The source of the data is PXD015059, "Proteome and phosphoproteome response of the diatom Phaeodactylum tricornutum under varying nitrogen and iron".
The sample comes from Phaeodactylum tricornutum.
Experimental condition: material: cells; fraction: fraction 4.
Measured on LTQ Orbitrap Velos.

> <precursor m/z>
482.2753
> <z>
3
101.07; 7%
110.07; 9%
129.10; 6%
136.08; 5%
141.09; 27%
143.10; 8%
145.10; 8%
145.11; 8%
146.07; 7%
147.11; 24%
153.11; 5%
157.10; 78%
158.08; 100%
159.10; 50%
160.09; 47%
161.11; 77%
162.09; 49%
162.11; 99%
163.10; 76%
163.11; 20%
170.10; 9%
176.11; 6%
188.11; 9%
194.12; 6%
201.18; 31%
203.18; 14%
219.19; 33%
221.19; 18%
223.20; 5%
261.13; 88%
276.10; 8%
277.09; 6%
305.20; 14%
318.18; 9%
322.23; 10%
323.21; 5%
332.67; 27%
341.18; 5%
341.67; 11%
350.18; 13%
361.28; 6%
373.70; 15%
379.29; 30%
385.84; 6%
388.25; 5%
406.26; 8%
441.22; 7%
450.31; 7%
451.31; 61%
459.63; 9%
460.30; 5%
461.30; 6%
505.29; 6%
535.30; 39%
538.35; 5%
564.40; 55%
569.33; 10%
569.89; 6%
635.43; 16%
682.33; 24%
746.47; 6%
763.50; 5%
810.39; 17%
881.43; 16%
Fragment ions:
y1: 451.31
y2: 564.40
y3: 635.43
y4: 763.50
b1: 406.26
b2: 535.30
b3: 682.33
b4: 810.39
b5: 881.43
y4-NH3: 746.47
Q immonium: 101.07
Hits:
  [+304.2054]-TEM[+15.9949]QALK[+304.2054], probability 0.99
Mods: an iTRAQ 8-plex tag on the N-terminus, oxidation on M3 and an iTRAQ 8-plex tag on K7; Calculated monoisotopic mass: 1443.8217 Da; Precursor mass error: -12.2 ppm; Share of listed intensity explained: 18%; Cleavages seen: 6 of 6